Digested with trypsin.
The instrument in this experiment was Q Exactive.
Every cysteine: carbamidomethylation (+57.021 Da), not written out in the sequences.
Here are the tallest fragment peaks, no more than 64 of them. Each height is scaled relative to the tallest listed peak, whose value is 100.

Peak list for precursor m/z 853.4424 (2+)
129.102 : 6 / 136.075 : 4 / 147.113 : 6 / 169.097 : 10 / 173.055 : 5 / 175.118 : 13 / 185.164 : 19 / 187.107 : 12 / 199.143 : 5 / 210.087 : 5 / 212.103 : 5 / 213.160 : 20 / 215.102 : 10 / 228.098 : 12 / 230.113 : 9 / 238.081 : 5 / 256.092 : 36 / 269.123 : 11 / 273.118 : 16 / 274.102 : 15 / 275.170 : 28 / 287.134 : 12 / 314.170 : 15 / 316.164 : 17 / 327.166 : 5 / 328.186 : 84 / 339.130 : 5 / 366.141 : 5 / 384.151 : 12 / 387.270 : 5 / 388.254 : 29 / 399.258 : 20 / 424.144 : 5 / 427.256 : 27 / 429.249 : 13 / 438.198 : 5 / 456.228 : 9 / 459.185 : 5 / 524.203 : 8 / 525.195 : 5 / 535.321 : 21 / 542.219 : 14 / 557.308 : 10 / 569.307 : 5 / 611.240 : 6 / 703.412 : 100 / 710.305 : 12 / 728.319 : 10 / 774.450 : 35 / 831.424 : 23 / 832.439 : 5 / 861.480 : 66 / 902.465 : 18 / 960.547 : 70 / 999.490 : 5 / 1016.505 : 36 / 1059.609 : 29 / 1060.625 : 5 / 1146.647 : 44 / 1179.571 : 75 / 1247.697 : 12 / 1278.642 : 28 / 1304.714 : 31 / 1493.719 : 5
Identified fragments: 147.113 y1, 275.170 y3, 388.254 y4, 535.321 y5, 703.412 y7, 774.450 y8, 861.480 y9, 960.547 y10, 1059.609 y11, 1146.647 y12, 1247.697 y13, 1304.714 y14, 173.055 b2, 274.102 b3, 459.185 b5, 129.102 y1-H2O, 256.092 b3-H2O, 384.151 b4-H2O, 542.219 b6-H2O, 728.319 b8-H2O, 169.097 int AP, 187.107 int SV, 199.143 int VV, 212.103 int TQ-H2O, 230.113 int TQ, 269.123 int GTQ-H2O, 287.134 int GTQ, 316.164 int PAF, 327.166 int SAPA, 429.249 int PAFL, 557.308 int PAFLGA
Sequence: DGTQGTSVVSAPAFLGAK (0.99)
Chemical formula: C74H120N20O26
Calculated mass: 1704.8683 Da
Intensity explained: 57%
Precursor neutral mass: 1704.870 Da
Stretches of unproven order: D1-G2, P12-A13, G16-A17